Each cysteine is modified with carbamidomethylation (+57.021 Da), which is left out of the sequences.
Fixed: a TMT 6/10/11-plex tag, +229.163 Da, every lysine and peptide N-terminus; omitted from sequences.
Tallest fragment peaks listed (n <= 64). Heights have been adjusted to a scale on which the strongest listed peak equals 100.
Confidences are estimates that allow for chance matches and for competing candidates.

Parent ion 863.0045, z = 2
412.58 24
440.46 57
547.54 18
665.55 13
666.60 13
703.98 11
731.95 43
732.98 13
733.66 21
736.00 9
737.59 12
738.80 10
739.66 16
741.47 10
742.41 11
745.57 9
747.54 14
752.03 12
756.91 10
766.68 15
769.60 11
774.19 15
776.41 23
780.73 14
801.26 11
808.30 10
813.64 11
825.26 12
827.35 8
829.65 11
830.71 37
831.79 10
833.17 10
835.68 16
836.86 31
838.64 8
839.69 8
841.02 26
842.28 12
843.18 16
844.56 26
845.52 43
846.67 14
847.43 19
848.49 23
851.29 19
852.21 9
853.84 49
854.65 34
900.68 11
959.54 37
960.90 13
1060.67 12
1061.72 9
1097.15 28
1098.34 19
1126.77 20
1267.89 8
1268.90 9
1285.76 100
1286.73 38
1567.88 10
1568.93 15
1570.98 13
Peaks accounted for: {"1285.76": "y10", "440.46": "b2", "853.84": "precursor-18^2", "845.52": "b6-18 or y6-17", "1286.73": "y10 M+1", "959.54": "y7", "844.56": "y6-18", "412.58": "a2", "733.66": "y5", "547.54": "y3", "766.68": "b5", "665.55": "b4", "1060.67": "y8", "1267.89": "y10-18"}
Interpretation: PIPQTPESVGNK
Conf.: 60%
Precursor neutral mass: 1723.994 Da

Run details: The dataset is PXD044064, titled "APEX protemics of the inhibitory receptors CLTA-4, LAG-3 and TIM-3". Sampled organism(s): Mus musculus. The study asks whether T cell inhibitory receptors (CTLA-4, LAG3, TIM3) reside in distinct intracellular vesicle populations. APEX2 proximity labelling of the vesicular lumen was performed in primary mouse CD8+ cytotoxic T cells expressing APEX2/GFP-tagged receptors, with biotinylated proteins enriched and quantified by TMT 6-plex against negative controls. Conditions of this sample: strain: CL4 TCR transgenic BALB/c; material: CD8+ cytotoxic T cells; medium: IL-2 medium; extract: streptavidin pull-down of APEX2 biotinylated proteins. Proteolysis was carried out with trypsin. MS/MS on Orbitrap Fusion, fragmentation by CID. Low-resolution MS/MS; allow 0.5 m/z on fragment masses.